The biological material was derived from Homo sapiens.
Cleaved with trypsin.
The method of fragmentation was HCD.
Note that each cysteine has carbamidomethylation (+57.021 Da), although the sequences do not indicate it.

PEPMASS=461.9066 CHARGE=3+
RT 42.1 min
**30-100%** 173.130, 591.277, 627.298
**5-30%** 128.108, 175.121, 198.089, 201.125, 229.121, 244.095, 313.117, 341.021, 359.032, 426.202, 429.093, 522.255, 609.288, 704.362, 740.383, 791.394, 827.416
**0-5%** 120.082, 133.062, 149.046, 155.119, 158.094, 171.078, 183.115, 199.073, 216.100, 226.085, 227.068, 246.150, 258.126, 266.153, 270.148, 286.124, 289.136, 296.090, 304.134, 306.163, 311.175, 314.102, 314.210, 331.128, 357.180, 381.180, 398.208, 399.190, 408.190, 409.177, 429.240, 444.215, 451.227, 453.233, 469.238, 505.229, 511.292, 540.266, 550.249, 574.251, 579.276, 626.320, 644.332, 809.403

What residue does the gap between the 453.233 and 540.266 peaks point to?
The gap is 87.033, which matches serine (S), residue mass 87.032.

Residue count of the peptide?
12 residues.

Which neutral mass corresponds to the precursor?
It comes to 1382.698 Da, via (m/z − 1.00728) × 3.

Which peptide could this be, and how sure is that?
- SILDQSISSFMR, probability 0.99

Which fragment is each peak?
F immonium (120.08), y1-NH3 (158.09), a2 (173.13), y1 (175.12), b2-H2O (183.12), int QS-H2O (198.09), b2 (201.13), int QS (216.10), int LD (229.12), int DQ (244.10), y2-NH3 (289.14), y2 (306.16), int DQS-H2O (313.12), b3 (314.21), int DQS (331.13), int LDQ (357.18), b4 (429.24), int LDQS (444.22), y3 (453.23), y8-H2O++ (469.24), y4-H2O (522.26), y4 (540.27), y5-H2O (609.29), b6-H2O (626.32), y5 (627.30), b6 (644.33), y6 (740.38), y7-H2O (809.40), y7 (827.42)

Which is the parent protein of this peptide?
Sulfotransferase 1C2 (SULT1C2, O00338), residues 247 to 258.